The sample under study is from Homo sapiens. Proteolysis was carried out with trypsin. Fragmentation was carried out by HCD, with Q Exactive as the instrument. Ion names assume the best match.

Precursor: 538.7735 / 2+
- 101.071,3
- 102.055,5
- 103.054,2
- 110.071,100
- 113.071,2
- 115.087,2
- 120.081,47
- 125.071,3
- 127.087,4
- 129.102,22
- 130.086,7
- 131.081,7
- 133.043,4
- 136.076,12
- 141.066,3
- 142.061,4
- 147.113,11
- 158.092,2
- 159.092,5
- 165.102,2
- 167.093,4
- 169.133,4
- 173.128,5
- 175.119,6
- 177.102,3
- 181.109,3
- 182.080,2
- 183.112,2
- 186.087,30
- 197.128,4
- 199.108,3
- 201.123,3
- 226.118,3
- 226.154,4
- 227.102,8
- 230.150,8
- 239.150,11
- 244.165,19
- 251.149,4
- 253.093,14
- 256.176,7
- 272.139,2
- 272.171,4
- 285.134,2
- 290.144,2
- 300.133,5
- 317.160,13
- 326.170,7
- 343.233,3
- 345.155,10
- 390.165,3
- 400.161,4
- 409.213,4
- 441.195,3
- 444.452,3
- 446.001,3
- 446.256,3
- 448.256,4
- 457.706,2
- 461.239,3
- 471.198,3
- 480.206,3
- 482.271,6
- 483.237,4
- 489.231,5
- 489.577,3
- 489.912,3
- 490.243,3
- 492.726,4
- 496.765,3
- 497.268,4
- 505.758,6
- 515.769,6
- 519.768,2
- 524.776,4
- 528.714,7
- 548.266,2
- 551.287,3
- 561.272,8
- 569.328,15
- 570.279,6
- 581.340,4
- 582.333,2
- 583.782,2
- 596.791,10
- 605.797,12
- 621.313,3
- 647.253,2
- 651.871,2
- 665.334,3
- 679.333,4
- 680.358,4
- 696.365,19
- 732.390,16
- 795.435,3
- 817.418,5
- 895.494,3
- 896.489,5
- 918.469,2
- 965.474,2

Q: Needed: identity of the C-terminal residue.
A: Residue: lysine (K).

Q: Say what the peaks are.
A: {"imm E": 102.055, "y1-H2O": 129.102, "y1-NH3": 130.086, "a1": 131.081, "imm Y": 136.076, "y1": 147.113, "imm W": 159.092, "y2-H2O": 226.154, "y2": 244.165, "a2": 317.160, "y3": 343.233, "b2": 345.155, "y5": 569.328, "y6": 732.390, "y7": 918.469}

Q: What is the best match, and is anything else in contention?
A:
1. [Carbamidomethyl]-TWYPEVPK - probable, 85%

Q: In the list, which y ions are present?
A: y1, y2, y3, y5, y6 and y7.